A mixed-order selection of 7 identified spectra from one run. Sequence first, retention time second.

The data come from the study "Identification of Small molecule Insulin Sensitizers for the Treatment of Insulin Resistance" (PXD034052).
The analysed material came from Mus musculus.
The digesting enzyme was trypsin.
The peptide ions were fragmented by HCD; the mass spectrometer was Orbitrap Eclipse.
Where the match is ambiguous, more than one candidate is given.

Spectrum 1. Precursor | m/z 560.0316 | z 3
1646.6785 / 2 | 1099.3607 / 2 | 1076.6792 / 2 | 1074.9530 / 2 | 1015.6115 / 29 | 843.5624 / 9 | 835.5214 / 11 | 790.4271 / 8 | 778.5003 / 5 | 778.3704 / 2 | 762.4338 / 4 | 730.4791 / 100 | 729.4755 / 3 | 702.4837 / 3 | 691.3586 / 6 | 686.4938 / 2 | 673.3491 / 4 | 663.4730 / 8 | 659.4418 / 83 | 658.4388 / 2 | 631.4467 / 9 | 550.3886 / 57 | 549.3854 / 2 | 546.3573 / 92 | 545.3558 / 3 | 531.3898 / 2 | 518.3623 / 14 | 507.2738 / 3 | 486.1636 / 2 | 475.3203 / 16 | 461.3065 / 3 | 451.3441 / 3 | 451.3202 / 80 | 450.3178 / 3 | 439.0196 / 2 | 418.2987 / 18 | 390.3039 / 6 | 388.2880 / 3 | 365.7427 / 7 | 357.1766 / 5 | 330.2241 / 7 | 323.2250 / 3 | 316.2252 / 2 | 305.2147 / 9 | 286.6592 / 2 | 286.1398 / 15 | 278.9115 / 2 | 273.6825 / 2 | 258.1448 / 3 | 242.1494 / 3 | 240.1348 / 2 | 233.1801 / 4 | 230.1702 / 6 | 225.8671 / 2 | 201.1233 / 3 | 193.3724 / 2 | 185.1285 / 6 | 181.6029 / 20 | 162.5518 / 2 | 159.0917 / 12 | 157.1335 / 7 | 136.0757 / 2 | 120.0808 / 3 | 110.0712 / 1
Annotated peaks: 157.1335 is int. AI-CO, 185.1285 is int. AI, 242.1494 is int. GAI, 286.1398 is int. IGD, 305.2147 is tag ion, 357.1766 is int. AIGD, 390.3039 is a1, 418.2987 is b1, 451.3202 is y1, 475.3203 is b2, 518.3623 is a3, 546.3573 is b3, 550.3886 is y2, 631.4467 is a4, 659.4418 is b4, 663.4730 is y3, 702.4837 is a5, 730.4791 is b5, 778.5003 is y4, 835.5214 is y5, 843.5624 is b6, 1015.6115 is b8
Peptide: (tmtpro)-IGAIAIGDLVK(tmtpro)
Conf.: 0.99
Elution time: 64.6 minutes

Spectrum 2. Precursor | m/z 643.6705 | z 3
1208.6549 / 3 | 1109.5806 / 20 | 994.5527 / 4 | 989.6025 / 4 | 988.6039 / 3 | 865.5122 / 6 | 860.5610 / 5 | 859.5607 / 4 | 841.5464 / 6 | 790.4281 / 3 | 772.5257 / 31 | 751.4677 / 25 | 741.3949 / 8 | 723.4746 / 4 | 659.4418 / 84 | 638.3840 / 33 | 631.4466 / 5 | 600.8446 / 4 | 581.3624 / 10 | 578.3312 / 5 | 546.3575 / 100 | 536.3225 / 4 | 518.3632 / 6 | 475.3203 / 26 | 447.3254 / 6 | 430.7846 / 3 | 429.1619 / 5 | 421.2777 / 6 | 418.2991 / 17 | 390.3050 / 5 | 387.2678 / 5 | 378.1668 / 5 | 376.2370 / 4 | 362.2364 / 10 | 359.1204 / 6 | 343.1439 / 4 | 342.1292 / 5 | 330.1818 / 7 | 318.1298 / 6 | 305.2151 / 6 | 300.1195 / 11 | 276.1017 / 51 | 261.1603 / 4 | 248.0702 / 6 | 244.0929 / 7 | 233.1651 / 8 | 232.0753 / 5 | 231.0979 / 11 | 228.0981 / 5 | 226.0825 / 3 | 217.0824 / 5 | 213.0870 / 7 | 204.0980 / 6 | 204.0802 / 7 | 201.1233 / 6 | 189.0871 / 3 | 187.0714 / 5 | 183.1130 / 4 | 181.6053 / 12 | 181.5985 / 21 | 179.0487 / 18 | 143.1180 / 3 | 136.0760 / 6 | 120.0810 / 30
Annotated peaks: 120.0810 is imm F, 183.1130 is int. LS-H2O, 187.0714 is y2-NH3, 189.0871 is int. SE-CO, 201.1233 is int. LS, 204.0802 is int. C(cam)A-CO, 204.0980 is y2, 213.0870 is int. ET-H2O, 217.0824 is int. SE, 231.0979 is int. ET, 232.0753 is int. C(cam)A, 233.1651 is int. FL-CO, 248.0702 is int. SC(cam), 261.1603 is int. FL, 300.1195 is int. SET-H2O, 305.2151 is tag ion, 318.1298 is int. SET, 362.2364 is b1, 378.1668 is int. TEF, 447.3254 is a2, 475.3203 is b2, 518.3632 is a3, 546.3575 is b3, 631.4466 is a4, 659.4418 is b4, 772.5257 is b5, 841.5464 is b6-H2O, 859.5607 is b6, 988.6039 is b7
Peptide: (tmtpro)-GLAILSETEFLSC(cam)AN
Conf.: 0.99
Elution time: 79.5 minutes

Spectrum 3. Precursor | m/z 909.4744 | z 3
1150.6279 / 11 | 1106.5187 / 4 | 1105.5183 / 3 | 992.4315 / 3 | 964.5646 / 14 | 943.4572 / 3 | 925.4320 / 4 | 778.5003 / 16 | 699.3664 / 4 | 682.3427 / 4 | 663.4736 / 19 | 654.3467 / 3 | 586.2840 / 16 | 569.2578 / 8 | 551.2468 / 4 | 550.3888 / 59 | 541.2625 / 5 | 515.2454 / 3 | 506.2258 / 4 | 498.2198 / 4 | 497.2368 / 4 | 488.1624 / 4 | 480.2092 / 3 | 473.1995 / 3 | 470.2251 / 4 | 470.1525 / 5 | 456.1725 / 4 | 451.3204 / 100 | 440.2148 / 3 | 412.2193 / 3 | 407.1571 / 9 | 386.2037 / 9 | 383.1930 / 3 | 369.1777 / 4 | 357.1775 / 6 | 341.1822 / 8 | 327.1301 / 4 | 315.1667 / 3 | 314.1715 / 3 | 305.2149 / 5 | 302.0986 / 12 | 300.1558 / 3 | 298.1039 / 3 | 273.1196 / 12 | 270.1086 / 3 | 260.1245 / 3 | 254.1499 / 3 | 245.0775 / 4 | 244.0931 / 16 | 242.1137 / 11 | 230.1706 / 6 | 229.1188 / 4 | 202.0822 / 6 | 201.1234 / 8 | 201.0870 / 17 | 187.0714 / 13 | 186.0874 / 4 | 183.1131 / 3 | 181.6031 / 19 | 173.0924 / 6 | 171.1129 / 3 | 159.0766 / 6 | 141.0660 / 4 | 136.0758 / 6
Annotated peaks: 136.0758 is imm Y, 141.0660 is int. TG-H2O, 159.0766 is int. TG, 171.1129 is int. IG, 173.0924 is a2, 183.1131 is int. IS-H2O, 186.0874 is int. NA, 187.0714 is int. GE, 201.0870 is b2, 201.1234 is int. IS, 202.0822 is int. SN, 229.1188 is int. ID, 242.1137 is int. TGT-H2O, 244.0931 is int. DQ, 245.0775 is int. ED, 260.1245 is int. TGT, 273.1196 is int. SNA, 300.1558 is int. AID, 302.0986 is int. GED, 305.2149 is tag ion, 314.1715 is b3, 315.1667 is int. ISN, 357.1775 is int. IDQ, 383.1930 is b4-H2O, 386.2037 is int. ISNA, 407.1571 is int. DQY, 451.3204 is y1, 497.2368 is b5-H2O, 498.2198 is b5-NH3, 506.2258 is int. DQYV, 515.2454 is b5, 550.3888 is y2, 569.2578 is b6-NH3, 586.2840 is b6, 663.4736 is y3, 682.3427 is b7-NH3, 699.3664 is b7, 778.5003 is y4, 925.4320 is b9-NH3, 964.5646 is y6, 1105.5183 is b10, 1150.6279 is y8
Peptide: AEISNAIDQYVTGTIGEGEDLVK(tmtpro)
Conf.: 0.99
Elution time: 76.0 minutes

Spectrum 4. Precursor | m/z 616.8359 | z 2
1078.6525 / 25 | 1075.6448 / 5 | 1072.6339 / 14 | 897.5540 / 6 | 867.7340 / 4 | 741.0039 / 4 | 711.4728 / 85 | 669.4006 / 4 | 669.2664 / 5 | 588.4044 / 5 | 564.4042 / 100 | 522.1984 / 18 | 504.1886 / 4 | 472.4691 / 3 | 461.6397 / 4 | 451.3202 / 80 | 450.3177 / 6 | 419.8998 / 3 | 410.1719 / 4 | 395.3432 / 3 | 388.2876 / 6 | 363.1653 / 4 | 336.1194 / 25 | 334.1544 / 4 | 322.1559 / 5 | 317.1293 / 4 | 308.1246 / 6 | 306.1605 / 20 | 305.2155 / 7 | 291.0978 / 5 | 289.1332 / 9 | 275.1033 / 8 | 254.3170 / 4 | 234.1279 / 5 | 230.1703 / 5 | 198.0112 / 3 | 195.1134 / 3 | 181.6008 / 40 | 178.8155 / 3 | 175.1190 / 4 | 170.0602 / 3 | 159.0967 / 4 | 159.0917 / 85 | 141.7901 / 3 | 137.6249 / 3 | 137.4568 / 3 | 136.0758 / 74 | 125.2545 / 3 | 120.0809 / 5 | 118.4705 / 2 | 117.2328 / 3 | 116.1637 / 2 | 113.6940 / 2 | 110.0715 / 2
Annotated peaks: 120.0809 is imm F, 136.0758 is imm Y, 159.0917 is imm W, 305.2155 is tag ion, 306.1605 is int. WF-CO, 308.1246 is a3, 334.1544 is int. WF, 336.1194 is b3, 451.3202 is y1, 504.1886 is b4-H2O, 522.1984 is b4, 564.4042 is y2, 669.2664 is b5, 711.4728 is y3, 897.5540 is y4
Peptide: DGYWFLK(tmtpro)
Conf.: 0.90
Elution time: 47.0 minutes

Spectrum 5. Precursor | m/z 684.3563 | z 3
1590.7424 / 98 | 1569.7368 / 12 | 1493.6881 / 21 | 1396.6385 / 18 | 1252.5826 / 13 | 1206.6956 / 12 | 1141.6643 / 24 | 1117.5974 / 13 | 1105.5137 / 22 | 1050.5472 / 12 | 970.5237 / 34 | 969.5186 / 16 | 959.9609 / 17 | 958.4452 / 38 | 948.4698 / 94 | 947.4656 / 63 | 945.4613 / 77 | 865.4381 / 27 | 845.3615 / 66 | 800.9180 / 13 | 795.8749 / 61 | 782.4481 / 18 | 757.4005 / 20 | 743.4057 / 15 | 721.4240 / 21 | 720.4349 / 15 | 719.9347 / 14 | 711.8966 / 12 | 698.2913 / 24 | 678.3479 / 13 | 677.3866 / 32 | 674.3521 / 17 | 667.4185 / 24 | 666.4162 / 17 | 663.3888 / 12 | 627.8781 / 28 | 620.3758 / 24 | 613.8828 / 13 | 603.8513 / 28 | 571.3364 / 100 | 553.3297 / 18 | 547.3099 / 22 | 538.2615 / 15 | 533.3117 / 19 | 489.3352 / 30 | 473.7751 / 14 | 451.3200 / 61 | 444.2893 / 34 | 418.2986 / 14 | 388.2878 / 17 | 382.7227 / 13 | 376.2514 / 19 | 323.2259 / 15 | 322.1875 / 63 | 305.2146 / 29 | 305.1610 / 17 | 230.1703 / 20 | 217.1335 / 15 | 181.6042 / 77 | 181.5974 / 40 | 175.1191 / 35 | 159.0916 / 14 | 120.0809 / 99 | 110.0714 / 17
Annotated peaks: 120.0809 is imm F, 175.1191 is y1, 305.1610 is y2-NH3, 305.2146 is tag ion, 322.1875 is y2, 473.7751 is b6++, 538.2615 is y4, 547.3099 is b7++, 603.8513 is b8++, 677.3866 is b9++, 678.3479 is precursor-H2O+++, 698.2913 is y5, 757.4005 is b10++, 782.4481 is b5-NH3, 795.8749 is y13++, 800.9180 is b11++, 845.3615 is y6, 865.4381 is b12++, 958.4452 is y7, 1105.5137 is y8, 1206.6956 is b8, 1252.5826 is y9, 1396.6385 is y11, 1493.6881 is y12, 1590.7424 is y13
Peptide: (tmtpro)-RPPSGFFLFC(cam)SEFR
Conf.: 0.99
Elution time: 56.6 minutes

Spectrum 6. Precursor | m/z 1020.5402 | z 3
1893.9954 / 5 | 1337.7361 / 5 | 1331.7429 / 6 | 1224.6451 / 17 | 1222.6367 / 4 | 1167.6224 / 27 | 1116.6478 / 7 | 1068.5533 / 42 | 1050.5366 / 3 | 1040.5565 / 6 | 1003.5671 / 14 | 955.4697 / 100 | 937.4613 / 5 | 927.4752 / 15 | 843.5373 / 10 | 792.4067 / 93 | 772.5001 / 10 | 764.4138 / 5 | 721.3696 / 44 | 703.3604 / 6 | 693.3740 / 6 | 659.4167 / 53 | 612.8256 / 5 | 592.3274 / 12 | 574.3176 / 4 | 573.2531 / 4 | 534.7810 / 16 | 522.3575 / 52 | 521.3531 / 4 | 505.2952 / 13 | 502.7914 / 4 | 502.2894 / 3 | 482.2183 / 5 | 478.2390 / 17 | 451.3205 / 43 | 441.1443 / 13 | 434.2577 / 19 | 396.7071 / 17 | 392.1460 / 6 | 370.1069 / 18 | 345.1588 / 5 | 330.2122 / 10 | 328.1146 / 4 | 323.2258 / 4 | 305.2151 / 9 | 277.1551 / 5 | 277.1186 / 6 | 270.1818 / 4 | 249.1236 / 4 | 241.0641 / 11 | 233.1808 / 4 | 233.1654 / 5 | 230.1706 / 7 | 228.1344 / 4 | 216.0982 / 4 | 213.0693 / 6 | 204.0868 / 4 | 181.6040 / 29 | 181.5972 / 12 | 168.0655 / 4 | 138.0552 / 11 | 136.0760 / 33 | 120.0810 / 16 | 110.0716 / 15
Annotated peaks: 110.0716 is imm H, 120.0810 is imm F, 136.0760 is imm Y, 216.0982 is int. TN, 228.1344 is int. NL, 249.1236 is int. FE-CO, 270.1818 is int. LVG, 277.1186 is int. FE, 277.1551 is int. YL, 305.2151 is tag ion, 330.2122 is y3++, 345.1588 is int. LC(cam)A, 392.1460 is int. FED, 434.2577 is b1, 451.3205 is y1, 482.2183 is int. C(cam)AIH, 502.2894 is y6++, 502.7914 is y6++ 13C, 505.2952 is b2, 522.3575 is y2, 574.3176 is b3-H2O, 592.3274 is b3, 659.4167 is y3, 693.3740 is a4, 703.3604 is b4-H2O, 721.3696 is b4, 764.4138 is a5, 772.5001 is y4, 792.4067 is b5, 843.5373 is y5, 927.4752 is a6, 937.4613 is b6-H2O, 955.4697 is b6, 1003.5671 is y6, 1040.5565 is a7, 1050.5366 is b7-H2O, 1068.5533 is b7, 1116.6478 is y7, 1167.6224 is b8, 1224.6451 is b9, 1331.7429 is y9, 1337.7361 is b10
Peptide: (tmtpro)-EASEAYLVGLFEDTNLC(cam)AIHAK(tmtpro)
Conf.: 0.99
Elution time: 79.6 minutes

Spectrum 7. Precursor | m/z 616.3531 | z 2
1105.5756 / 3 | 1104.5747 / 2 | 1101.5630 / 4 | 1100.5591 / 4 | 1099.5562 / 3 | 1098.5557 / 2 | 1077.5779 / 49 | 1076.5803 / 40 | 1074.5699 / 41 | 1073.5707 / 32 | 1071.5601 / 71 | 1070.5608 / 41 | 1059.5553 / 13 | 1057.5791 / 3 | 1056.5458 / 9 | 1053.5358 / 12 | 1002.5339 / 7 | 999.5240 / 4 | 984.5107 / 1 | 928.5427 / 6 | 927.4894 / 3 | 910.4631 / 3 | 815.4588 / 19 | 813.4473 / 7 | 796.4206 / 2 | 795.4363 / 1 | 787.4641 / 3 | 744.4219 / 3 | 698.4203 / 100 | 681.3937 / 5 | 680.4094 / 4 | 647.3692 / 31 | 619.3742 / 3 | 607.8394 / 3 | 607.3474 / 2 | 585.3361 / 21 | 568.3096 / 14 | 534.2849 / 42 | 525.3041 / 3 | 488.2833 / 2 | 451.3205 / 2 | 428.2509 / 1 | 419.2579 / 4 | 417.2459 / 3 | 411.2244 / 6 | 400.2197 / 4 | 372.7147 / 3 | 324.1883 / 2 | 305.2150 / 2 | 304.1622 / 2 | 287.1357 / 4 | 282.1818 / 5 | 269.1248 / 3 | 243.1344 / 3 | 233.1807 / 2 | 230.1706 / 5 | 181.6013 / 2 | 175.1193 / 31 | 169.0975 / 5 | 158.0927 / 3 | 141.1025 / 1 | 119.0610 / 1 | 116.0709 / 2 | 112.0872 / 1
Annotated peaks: 112.0872 is imm R-NH3, 141.1025 is int. PA-CO, 158.0927 is y1-NH3, 169.0975 is int. PA, 175.1193 is y1, 243.1344 is int. LE, 282.1818 is int. LPA, 287.1357 is y2-NH3, 304.1622 is y2, 305.2150 is tag ion, 400.2197 is y3-NH3, 411.2244 is int. PALE, 417.2459 is y3, 419.2579 is b1, 488.2833 is y4, 534.2849 is b2, 568.3096 is y5-NH3, 585.3361 is y5, 607.3474 is precursor-H2O++, 607.8394 is precursor-NH3++, 619.3742 is a3, 647.3692 is b3, 680.4094 is y6-H2O, 681.3937 is y6-NH3, 698.4203 is y6, 744.4219 is b4, 787.4641 is a5, 795.4363 is y7-H2O, 796.4206 is y7-NH3, 813.4473 is y7, 815.4588 is b5, 928.5427 is b6, 1057.5791 is b7
Peptide: (tmtpro)-NDLPALER
Conf.: 0.99
Elution time: 12.7 minutes